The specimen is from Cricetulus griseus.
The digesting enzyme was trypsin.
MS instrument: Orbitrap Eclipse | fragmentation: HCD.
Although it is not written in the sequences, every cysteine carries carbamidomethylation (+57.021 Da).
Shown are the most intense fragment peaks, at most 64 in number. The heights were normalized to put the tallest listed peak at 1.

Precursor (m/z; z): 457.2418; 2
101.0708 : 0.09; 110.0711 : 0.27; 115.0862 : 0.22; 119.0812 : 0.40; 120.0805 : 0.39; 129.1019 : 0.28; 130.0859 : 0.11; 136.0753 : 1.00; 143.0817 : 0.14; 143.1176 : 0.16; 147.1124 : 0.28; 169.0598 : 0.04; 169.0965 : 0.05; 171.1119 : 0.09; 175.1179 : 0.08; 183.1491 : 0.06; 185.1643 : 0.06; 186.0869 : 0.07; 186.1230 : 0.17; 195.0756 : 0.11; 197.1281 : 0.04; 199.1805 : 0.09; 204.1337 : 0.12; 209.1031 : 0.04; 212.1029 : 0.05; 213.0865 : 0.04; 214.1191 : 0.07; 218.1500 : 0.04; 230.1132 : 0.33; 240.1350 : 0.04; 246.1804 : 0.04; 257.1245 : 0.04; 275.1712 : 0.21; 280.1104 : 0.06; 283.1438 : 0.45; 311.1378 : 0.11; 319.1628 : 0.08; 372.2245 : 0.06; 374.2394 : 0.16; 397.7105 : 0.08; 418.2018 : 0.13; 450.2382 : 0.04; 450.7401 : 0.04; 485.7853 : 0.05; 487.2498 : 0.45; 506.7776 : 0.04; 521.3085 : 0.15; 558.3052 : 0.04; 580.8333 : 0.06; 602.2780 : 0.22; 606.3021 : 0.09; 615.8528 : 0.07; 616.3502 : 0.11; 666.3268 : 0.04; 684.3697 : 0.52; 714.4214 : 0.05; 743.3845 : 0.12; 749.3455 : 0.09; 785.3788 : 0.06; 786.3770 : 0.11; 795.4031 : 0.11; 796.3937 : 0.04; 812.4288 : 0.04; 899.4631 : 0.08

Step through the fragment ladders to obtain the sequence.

The precursor appears at m/z 457.2418 with charge 2+; its neutral mass is 912.469 Da.

With water plus a proton (19.018) as the starting point, the y ladder from the C-terminus reads:
y1 147.1124: +128.0946 = K
y2 218.1500: +71.0376 = A
y3 275.1712: +57.0212 = G
y4 374.2394: +99.0682 = V
y5 521.3085: +147.0691 = F
y6 684.3697: +163.0612 = Y
y7 812.4288: +128.0591 = Q
How far from the last y ion to MH+? 101.05 = T

TQYFVGAK is the matched peptide, and its calculated mass is 912.471 Da.

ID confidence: almost certain
What each peak is: 101.0708 is imm. Q, 120.0805 is imm. F, 129.1019 is y1-H2O, 130.0859 is y1-NH3, 136.0753 is imm. Y, 147.1124 is y1, 212.1029 is b2-H2O, 213.0865 is b2-NH3, 218.1500 is y2, 230.1132 is b2, 275.1712 is y3, 374.2394 is y4, 521.3085 is y5, 684.3697 is y6, 795.4031 is y7-NH3, 812.4288 is y7